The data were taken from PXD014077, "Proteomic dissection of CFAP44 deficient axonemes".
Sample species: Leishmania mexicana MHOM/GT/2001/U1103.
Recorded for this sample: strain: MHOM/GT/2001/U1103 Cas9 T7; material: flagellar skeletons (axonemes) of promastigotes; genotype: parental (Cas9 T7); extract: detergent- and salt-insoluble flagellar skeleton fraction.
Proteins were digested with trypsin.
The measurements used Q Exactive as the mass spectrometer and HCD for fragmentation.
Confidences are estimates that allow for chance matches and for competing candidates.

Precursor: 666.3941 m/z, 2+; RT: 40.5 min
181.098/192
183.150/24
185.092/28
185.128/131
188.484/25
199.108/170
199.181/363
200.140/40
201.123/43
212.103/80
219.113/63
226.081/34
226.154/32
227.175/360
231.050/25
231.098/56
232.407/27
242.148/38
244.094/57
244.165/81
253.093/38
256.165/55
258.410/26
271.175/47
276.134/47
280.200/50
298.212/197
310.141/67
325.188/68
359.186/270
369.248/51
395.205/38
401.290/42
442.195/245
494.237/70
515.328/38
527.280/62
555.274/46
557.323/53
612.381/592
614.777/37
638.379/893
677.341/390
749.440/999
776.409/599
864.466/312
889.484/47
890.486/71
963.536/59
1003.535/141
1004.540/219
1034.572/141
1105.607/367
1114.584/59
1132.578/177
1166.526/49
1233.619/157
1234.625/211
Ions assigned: y6 at 749.440, y5 at 612.381, y10 at 1105.607, a2 at 199.181, b2 at 227.175, y7 at 864.466, b3 at 298.212, y9 at 1034.572, internal LA at 185.128, internal PN at 212.103, internal PNI at 325.188, y8 at 963.536, internal LAA at 256.165, b4 at 369.248, b3-H2O at 280.200, y2-NH3 at 271.175, y3 at 401.290, internal DH at 253.093, internal AAV at 242.148, y4 at 515.328
Leading candidate: ILAAVDHPNIIR
Est. probability: 0.99
PTMs: none
Formula: C60H102N18O16
Error: +1.1 ppm
Bonds covered: 8 of 11
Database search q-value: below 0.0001
Taxon: Leishmania mexicana
Stretches of unproven order: I10-R12
Likely also present: PTENIVGNSMIR/2 at m/z 665.84, with b2 at 199.108, b4 at 442.195, b5 at 555.274, y6 at 677.341, y7 at 776.409, y9 at 1003.535, y10 at 1132.578, y11 at 1233.619